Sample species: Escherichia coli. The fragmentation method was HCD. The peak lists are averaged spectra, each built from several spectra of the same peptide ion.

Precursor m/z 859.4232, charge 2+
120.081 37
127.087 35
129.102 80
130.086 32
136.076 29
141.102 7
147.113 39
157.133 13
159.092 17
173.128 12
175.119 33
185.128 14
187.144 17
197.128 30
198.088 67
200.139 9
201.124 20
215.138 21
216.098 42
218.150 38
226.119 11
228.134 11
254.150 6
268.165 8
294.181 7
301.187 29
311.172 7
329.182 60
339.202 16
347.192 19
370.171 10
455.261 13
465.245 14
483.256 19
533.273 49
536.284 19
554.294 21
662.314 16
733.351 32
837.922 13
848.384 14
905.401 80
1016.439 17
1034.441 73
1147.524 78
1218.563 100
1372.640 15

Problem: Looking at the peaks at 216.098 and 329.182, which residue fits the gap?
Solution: Gap of 113.084 observed, consistent with residue mass 113.084 for leucine or isoleucine (L/I).

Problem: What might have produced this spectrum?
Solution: GSALK(carb)ALEGDAEWEAK
Assignment confidence: firm

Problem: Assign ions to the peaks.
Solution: 129.102 y1-H2O+, 130.086 y1-NH3+, 147.113 y1+, 157.133 int(AL-CO), 159.092 imm(W), 185.128 int(AL), 198.088 b3-H2O+, 200.139 y2-H2O+, 201.124 y2-NH3+, 216.098 b3+, 218.150 y2+, 301.187 a4+, 311.172 b4-H2O+, 329.182 b4+, 347.192 y3+, 483.256 b5-NH3+, 533.273 y4+, 554.294 b6-NH3+, 662.314 y5+, 733.351 y6+, 848.384 y7+, 905.401 y8+, 1016.439 y9-H2O+, 1034.441 y9+, 1147.524 y10+, 1218.563 y11+, 1372.640 y12-NH3+

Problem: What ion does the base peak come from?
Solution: m/z 1218.563 is due to y11+, that is, the last 11 residues (ALEGDAEWEAK), charge 1+.